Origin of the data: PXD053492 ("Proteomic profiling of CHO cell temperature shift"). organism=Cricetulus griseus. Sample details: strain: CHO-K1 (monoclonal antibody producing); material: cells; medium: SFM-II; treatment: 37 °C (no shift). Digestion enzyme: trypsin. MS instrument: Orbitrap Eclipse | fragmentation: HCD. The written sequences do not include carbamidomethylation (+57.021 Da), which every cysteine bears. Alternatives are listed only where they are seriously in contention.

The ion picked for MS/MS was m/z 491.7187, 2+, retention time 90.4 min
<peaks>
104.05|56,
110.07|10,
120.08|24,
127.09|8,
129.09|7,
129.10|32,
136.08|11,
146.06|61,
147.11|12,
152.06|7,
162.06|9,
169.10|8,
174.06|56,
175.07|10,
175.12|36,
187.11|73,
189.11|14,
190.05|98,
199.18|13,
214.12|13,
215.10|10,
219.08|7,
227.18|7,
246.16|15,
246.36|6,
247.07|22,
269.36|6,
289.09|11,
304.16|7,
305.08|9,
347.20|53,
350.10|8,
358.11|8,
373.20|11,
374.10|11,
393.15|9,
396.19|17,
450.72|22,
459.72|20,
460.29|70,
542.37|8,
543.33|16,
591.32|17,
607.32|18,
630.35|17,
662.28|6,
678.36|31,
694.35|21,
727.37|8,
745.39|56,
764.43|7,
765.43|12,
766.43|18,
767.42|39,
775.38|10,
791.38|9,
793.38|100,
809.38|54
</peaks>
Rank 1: [Acetyl]-MDSM[Oxidation]LTAR
Match probability: 0.65
Could also be: [Acetyl]-M[Oxidation]DSMLTAR (0.35)
Protein: Alanine--tRNA ligase (Aars1, G3IG23) | Position in protein: 1-8 | Protein's organism: Cricetulus griseus
Fragment annotation, taking the likeliest candidate:
mz,ion
175.12,y1
246.16,y2
347.20,y3
460.29,y4
607.32,y5
304.16,y5++
694.35,y6
809.38,y7
174.06,b1
289.09,b2
543.33,y5-CH4SO
630.35,y6-CH4SO
745.39,y7-CH4SO
791.38,y7-H2O
396.19,y7-H2O++
358.11,b3-H2O
146.06,a1
459.72,precursor-CH4SO++
350.10,internal DSM[Oxidation]
104.05,M immonium